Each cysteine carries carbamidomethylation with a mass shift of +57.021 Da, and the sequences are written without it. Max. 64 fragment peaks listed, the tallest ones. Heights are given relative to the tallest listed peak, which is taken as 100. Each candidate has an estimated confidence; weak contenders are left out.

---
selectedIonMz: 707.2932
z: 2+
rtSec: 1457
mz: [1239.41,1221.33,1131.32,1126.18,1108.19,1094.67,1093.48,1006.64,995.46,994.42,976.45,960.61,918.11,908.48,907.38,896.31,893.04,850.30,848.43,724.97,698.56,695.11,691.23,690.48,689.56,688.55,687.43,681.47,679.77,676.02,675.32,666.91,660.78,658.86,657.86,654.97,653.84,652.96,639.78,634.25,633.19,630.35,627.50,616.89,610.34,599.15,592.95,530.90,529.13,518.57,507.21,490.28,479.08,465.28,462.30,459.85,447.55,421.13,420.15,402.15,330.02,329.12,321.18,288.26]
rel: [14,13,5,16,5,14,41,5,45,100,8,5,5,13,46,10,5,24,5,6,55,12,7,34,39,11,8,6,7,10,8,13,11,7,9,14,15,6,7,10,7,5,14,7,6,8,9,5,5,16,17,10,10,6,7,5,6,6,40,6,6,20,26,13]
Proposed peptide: CCVSGCGDMVIR
Probability: 99%
PTMs: only the fixed ones | Calculated mass: 1412.5669 Da | Error: +3.5 ppm | From protein: Pyruvate, phosphate dikinase (Tb11.02.4150, Q385E1) | Taxon: Trypanosoma brucei | Order not shown by the fragments: C6-G7, M9-V10
Fragment assignments: 994.42 y9, 698.56 p-H2O 2+, 907.38 y8, 995.46 y9 M+1, 1093.48 y10, 420.15 b3, 321.18 b2, 850.30 y7, 507.21 b4, 1126.18 b10, 1094.67 y10 M+1, 627.50 y11 2+, 1239.41 b11, 288.26 y2, 908.48 y8 M+1, 1221.33 b11-H2O, 479.08 a4, 896.31 b8, 976.45 y9-H2O, 633.19 y5, 402.15 b3-H2O, 421.13 b3 M+1

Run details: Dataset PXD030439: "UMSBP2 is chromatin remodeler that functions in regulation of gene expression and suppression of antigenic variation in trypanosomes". The sample was prepared from Trypanosoma brucei. Experimental condition: material: cell lysate; treatment: affinity pull-down with TbUMSBP2 bait; extract: high-salt eluate, SDS-PAGE gel band, tryptic digest. The digesting enzyme was trypsin. Fragmentation: CID; instrument: LTQ Orbitrap. Fragment masses are of low resolution, good to about 0.5 m/z.